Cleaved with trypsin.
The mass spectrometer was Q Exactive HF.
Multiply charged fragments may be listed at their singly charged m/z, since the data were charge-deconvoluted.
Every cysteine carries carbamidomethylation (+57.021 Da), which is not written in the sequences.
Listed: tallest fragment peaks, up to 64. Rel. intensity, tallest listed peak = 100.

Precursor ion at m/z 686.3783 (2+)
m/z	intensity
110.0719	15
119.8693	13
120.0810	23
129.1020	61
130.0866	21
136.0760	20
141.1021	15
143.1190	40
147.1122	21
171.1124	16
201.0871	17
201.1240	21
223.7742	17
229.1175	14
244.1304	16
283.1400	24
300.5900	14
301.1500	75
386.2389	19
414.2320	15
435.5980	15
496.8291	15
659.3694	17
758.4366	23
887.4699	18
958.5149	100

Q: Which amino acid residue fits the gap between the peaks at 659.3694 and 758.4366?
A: Gap: 99.0672 | Match: valine (V) | Residue mass: 99.0684

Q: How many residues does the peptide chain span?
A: Residues: 14.

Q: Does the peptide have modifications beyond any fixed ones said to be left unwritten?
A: No modifications to list.

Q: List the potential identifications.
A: SGVGIAEVVENGLK
Est. probability: 99%

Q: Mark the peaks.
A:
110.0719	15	?
119.8693	13	?
120.0810	23	?
129.1020	61	y1-H2O
130.0866	21	y1-NH3
136.0760	20	?
141.1021	15	?
143.1190	40	internal GI-CO
147.1122	21	y1
171.1124	16	internal GI
201.0871	17	internal AE
201.1240	21	internal EV-CO
223.7742	17	?
229.1175	14	internal EV
244.1304	16	b3
283.1400	24	b4-H2O
300.5900	14	?
301.1500	75	b4
386.2389	19	a5
414.2320	15	b5
435.5980	15	?
496.8291	15	?
659.3694	17	y6
758.4366	23	y7
887.4699	18	?
958.5149	100	y9

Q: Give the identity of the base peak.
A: The ion y9 gives the peak at m/z 958.5149; it corresponds to the last 9 residues (AEVVENGLK), charge 1+.

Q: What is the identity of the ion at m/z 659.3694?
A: m/z 659.3694 is labelled y6, which refers to the last 6 residues (VENGLK), charge 1+.

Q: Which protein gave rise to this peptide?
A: FAD/NAD(P)-binding domain-containing protein (SMACR_05687, A0A8S8ZW16), residues 555 to 568.

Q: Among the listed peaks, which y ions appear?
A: y1, y6, y7 and y9.